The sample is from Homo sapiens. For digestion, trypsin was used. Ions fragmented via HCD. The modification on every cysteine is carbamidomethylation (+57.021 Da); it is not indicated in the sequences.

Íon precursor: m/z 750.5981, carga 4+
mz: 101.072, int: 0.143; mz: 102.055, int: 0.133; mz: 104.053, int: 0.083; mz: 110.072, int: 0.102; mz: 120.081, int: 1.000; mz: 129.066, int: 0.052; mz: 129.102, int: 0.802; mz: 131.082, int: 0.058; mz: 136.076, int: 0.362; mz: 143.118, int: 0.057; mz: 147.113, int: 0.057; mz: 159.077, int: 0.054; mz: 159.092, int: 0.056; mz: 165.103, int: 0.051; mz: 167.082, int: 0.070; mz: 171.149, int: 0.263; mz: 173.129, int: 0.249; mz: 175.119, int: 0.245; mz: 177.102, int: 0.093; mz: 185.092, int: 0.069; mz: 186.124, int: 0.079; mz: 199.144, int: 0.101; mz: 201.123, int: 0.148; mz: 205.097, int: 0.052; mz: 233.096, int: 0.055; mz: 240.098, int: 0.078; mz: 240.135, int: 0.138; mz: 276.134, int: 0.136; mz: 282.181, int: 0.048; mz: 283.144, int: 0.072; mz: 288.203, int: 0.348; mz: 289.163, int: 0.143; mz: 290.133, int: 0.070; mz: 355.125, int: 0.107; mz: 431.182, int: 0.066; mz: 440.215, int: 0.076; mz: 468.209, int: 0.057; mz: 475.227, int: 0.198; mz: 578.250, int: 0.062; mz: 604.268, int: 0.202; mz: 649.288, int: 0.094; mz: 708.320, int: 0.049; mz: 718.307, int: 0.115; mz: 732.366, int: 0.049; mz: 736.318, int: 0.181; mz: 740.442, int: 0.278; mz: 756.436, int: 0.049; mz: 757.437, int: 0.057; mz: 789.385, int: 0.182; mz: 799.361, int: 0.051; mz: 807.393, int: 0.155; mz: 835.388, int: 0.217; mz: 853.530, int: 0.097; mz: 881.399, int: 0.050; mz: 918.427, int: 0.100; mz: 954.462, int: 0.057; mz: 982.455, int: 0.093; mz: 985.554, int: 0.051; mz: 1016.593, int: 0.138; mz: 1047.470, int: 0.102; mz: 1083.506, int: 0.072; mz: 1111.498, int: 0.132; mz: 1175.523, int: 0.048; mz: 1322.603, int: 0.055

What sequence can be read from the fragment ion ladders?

Taking the precursor at m/z 750.5981 with its charge of 4+, we get a neutral mass of 2998.363 Da.

y ladder from the C-terminus, baseline water + proton = 19.018:
y1 175.119: +156.101 = R
y2 289.163: +114.044 = N
y(n) 475.227: +186.064 = a gap consistent with W, or A + D, or E + G
y(n) 604.268: +129.041 = E
y(n) 732.366: +128.098 = K
y(n) 789.385: +57.019 = G
y(n) 918.427: +129.042 = E
y(n) 1047.470: +129.043 = E
y(n) 1175.523: +128.053 = Q
y(n) 1322.603: +147.080 = F
Gap between the last y ion and the whole peptide (MH+): 1676.77 = a stretch that the mass alone does not identify

b series, N-terminal end first, starting from the mass of a proton (1.007):
b(n) 431.182: +430.175 = a stretch that the mass alone does not identify
b(n) 578.250: +147.068 = F
b(n) 649.288: +71.038 = A
b(n) 736.318: +87.030 = S
b(n) 835.388: +99.070 = V
b(n) 982.455: +147.067 = F
b(n) 1111.498: +129.043 = E

Across the two ladders, b 1111.498 to the complement of y 1322.603: 566.28 = a stretch that the mass alone does not identify

That gives [gap 430.175]FASVFE[gap 566.28]FQEEGKE[gap 186.064]NR; these steps do not settle the rest.

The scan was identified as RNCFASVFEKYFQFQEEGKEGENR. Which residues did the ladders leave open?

RNC[+57.0215] weighs 430.175, for the gap of 430.175.
KYFQ weighs 566.285, for the gap of 566.28.
GE weighs 186.064, for the gap of 186.064.
The whole peptide comes to 2998.367 Da, against 2998.363 measured.

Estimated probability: 0.99
Ion assignments:
175.119 → y1+
289.163 → y2+
475.227 → y4+
604.268 → y5+
732.366 → y6+
789.385 → y7+
918.427 → y8+
1047.470 → y9+
1175.523 → y10+
1322.603 → y11+
799.361 → y13++
431.182 → b3+
578.250 → b4+
649.288 → b5+
736.318 → b6+
835.388 → b7+
982.455 → b8+
1111.498 → b9+
718.307 → b6-H2O+
708.320 → a6+
807.393 → a7+
954.462 → a8+
1083.506 → a9+
131.082 → internal AS-CO
159.077 → internal AS
186.124 → internal GK
276.134 → internal FQ
101.072 → imm(Q)
102.055 → imm(E)
120.081 → imm(F)
136.076 → imm(Y)